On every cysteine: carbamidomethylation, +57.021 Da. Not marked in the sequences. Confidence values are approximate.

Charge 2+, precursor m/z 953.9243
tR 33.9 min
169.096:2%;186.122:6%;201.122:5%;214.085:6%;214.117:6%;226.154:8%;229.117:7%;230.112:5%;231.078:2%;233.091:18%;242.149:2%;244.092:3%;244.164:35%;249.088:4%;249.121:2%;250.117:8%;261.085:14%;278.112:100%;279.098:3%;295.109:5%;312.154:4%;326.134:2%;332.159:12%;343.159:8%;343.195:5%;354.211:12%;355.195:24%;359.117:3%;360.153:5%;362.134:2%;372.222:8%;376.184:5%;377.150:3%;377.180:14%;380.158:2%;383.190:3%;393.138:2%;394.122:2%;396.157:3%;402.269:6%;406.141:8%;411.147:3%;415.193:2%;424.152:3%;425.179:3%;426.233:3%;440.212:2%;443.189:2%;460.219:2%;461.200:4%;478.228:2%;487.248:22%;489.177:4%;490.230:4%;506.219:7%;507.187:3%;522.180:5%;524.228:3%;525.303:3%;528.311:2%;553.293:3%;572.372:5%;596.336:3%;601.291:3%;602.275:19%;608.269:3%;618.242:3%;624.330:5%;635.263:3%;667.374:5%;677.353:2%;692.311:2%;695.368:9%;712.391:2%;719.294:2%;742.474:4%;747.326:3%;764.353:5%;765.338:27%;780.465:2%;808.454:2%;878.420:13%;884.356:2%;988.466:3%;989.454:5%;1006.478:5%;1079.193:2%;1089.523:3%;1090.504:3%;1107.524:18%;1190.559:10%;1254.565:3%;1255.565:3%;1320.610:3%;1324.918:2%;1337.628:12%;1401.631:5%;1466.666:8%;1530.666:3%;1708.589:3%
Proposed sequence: YNVEFM(+15.99)TQIYN(+0.98)DQPK (prob. 99%)
Modified residues: oxidation on M6 and deamidation on N11
Molecular formula: C85H123N19O29S
Monoisotopic mass: 1905.8455 Da
Backbone bonds with an ion: 12 of 14
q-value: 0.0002
Species: Flavobacterium johnsoniae
Order not shown by the fragments: Y1-N2, P14-K15
Peak identities: 186.122 is internal-NV-CO; 201.122 is internal-VE-CO; 214.117 is internal-NV; 226.154 is y2-H2O; 229.117 is internal-VE; 230.112 is internal-TQ; 231.078 is internal-M(+15.99)T-H2O; 242.149 is internal-QI; 244.092 is internal-DQ; 244.164 is y2; 249.088 is internal-M(+15.99)T; 250.117 is a2; 261.085 is b2-NH3; 278.112 is b2; 279.098 is internal-YN(+0.98); 295.109 is internal-FM(+15.99); 343.159 is internal-NVE; 343.195 is internal-TQI; 354.211 is y3-H2O; 355.195 is y3-NH3; 359.117 is internal-N(+0.98)DQ; 360.153 is b3-NH3; 372.222 is y3; 376.184 is internal-VEF; 377.180 is b3; 394.122 is internal-YN(+0.98)D; 396.157 is internal-FM(+15.99)T; 406.141 is internal-EFM(+15.99)-H2O; 424.152 is internal-EFM(+15.99); 478.228 is a4; 487.248 is y4; 490.230 is internal-NVEF; 506.219 is b4; 522.180 is internal-YN(+0.98)DQ; 602.275 is y5; 692.311 is y11-H2O²⁺; 747.326 is y6-H2O; 765.338 is y6; 878.420 is y7; 988.466 is y8-H2O; 989.454 is y8-NH3; 1006.478 is y8; 1089.523 is y9-H2O; 1090.504 is y9-NH3; 1107.524 is y9; 1190.559 is y10-CH4SO; 1254.565 is y10; 1255.565 is y10 M+1; 1337.628 is y11-CH4SO; 1401.631 is y11; 1466.666 is y12-CH4SO; 1530.666 is y12

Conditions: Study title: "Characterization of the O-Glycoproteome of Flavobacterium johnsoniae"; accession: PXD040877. Species of origin: Flavobacterium johnsoniae UW101. The sample: strain: UW101; material: soluble fraction; extract: SDS-PAGE gel bands, trypsin digest. The protease used was trypsin. The instrument was Orbitrap Fusion Lumos.